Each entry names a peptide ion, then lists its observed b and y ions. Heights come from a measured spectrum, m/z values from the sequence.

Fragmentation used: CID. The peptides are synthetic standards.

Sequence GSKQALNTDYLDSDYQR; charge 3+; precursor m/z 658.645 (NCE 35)
<peaks>
• 273.156=1 b3
• 303.178=4 y2
• 392.167=5 y6++
• 401.214=4 b4
• 448.709=13 y7++
• 458.230=10 b9++
• 466.241=17 y3
• 472.251=6 b5
• 530.241=26 y8++
• 539.762=24 b10++
• 581.268=16 y4
• 585.336=18 b6
• 587.754=70 y9++
• 596.304=45 b11++
• 638.278=13 y10++
• 668.300=37 y5
• 695.299=9 y11++
• 697.333=11 b13++
• 699.378=7 b7
• 751.842=6 y12++
• 754.847=9 b14++
• 783.327=100 y6
• 787.360=2 y13++
• 800.426=3 b8
• 836.378=6 b15++
• 851.389=2 y14++
• 896.411=31 y7
• 900.408=19 b16++
• 915.453=14 b9
• 1059.474=10 y8
• 1078.516=13 b10
• 1174.501=4 y9
• 1191.600=3 b11
</peaks>

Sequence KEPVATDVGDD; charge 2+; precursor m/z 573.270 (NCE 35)
<peaks>
• 249.072=6 y2
• 258.145=6 b2
• 306.093=11 y3
• 355.198=1 b3
• 371.193=1 b7++
• 405.162=12 y4
• 420.727=5 b8++
• 449.237=2 b9++
• 454.266=32 b4
• 506.751=38 b10++
• 520.189=19 y5
• 525.303=27 b5
• 621.236=24 y6
• 626.351=28 b6
• 692.273=100 y7
• 741.378=18 b7
• 791.342=2 y8
• 840.446=37 b8
• 888.395=25 y9
• 897.468=11 b9
• 1012.495=7 b10
</peaks>

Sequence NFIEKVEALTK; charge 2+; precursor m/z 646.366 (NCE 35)
<peaks>
• 248.160=21 y2
• 262.119=3 b2
• 361.245=17 y3
• 432.282=48 y4
• 459.269=2 y8++
• 504.245=2 b4
• 515.811=6 y9++
• 561.324=70 y5
• 573.314=29 b10++
• 589.345=100 y10++
• 632.340=29 b5
• 660.393=68 y6
• 731.409=32 b6
• 788.488=2 y7
• 860.451=26 b7
• 917.530=2 y8
• 931.488=14 b8
• 1030.614=1 y9
• 1044.572=26 b9
• 1145.620=21 b10
</peaks>

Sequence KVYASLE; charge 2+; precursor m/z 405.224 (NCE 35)
<peaks>
• 148.060=37 y1
• 228.171=6 b2
• 261.145=15 y2
• 331.697=3 b6++
• 348.177=9 y3
• 391.234=16 b3
• 419.214=12 y4
• 462.271=14 b4
• 549.303=20 b5
• 582.277=11 y5
• 662.387=100 b6
</peaks>

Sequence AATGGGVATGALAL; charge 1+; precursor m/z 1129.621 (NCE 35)
<peaks>
• 514.262=3 b7
• 545.329=4 y6
• 585.299=6 b8
• 616.366=8 y7
• 686.347=6 b9
• 715.435=3 y8
• 743.368=5 b10
• 772.456=3 y9
• 814.405=24 b11
• 829.478=3 y10
• 886.499=4 y11
• 927.489=74 b12
• 987.547=10 y12
• 998.527=100 b13
</peaks>